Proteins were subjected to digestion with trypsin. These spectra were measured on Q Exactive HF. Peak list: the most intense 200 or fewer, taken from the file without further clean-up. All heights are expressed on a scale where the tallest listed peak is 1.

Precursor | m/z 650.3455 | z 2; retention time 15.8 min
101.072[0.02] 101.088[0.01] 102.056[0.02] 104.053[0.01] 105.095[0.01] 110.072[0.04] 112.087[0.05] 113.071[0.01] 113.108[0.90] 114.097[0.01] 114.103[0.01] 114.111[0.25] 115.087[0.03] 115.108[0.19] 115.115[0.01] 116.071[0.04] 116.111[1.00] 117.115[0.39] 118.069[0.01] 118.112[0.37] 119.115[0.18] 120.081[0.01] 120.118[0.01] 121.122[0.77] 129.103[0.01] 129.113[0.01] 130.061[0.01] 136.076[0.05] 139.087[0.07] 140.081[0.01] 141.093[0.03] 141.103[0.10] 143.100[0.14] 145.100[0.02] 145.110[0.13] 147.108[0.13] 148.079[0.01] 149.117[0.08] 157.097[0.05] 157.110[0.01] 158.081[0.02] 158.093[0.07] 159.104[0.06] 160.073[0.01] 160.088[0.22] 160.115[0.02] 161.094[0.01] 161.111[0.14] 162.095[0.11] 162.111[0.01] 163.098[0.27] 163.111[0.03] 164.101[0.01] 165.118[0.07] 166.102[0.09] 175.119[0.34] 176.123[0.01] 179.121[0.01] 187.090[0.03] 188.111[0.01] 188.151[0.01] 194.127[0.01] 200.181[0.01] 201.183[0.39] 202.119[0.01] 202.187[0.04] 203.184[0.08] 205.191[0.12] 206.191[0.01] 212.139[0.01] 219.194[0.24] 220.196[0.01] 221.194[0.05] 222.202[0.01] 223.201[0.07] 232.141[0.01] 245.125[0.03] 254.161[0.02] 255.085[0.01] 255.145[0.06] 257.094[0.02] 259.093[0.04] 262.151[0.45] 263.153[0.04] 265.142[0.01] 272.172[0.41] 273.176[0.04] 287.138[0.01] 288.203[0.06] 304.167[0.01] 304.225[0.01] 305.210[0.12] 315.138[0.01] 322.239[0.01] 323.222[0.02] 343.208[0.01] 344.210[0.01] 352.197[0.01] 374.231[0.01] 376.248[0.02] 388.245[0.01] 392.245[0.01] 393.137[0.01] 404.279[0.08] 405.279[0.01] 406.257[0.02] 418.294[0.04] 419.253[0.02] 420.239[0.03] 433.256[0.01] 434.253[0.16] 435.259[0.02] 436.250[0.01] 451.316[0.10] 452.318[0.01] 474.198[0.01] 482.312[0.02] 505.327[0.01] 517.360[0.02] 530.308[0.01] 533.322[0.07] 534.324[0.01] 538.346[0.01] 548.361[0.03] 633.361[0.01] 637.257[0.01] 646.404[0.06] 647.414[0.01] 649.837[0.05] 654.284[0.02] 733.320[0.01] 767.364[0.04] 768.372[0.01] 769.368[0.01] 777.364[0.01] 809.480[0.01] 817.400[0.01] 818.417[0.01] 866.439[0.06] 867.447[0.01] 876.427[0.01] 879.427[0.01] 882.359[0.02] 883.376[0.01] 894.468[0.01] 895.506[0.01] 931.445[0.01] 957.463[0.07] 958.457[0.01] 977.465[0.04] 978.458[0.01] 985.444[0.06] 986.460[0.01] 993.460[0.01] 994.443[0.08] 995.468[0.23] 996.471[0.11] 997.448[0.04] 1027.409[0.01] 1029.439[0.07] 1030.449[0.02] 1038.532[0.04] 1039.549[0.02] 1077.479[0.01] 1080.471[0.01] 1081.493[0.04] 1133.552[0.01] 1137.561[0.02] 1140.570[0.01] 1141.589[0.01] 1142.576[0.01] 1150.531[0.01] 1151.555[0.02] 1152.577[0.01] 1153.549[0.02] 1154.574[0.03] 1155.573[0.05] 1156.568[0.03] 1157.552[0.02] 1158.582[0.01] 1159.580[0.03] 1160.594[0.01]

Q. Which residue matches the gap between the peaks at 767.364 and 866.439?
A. With a residue mass of 99.068, valine (V) matches the gap of 99.075.

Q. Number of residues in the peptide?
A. Length: 8 residues.

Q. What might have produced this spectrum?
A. {"(+304.21)-EVLYNDSR": 0.98}

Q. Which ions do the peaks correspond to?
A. y1 at 175.119, y2 at 262.151, y5 at 654.284, y6 at 767.364, y7 at 866.439, b1 at 434.253, b2 at 533.322, b3 at 646.404, b4 at 809.480, b6 at 1038.532, y1-H2O at 157.110, y1-NH3 at 158.093, y2-NH3 at 245.125, y4-NH3 at 474.198, y5-NH3 at 637.257, a1 at 406.257, a2 at 505.327, int(YND) at 393.137, Imm-E at 102.056, Imm-R-NH3 at 112.087, Imm-R at 129.113, Imm-Y at 136.076, intact tag at 305.210, reporter ion at 113.108, reporter ion at 114.103, reporter ion at 114.111, reporter ion at 115.108, reporter ion at 115.115, reporter ion at 116.111, reporter ion at 117.115, reporter ion at 118.112, reporter ion at 119.115, reporter ion at 120.118, reporter ion at 121.122, y1 13C at 176.123, y2 13C at 263.153, b1 13C at 435.259, b2 13C at 534.324, y6 13C at 768.372, y6 13C2 at 769.368, y7 13C at 867.447

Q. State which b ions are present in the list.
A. b1, b2, b3, b4 and b6.

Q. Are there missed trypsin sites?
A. The peptide contains none.

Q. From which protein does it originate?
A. GRIP1 associated protein 1 (A0A3Q1H340), residues 284 to 291; it is shared, with other genes numbering 1.

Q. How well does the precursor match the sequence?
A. The calculated m/z is 650.3459, so the error is -0.7 ppm.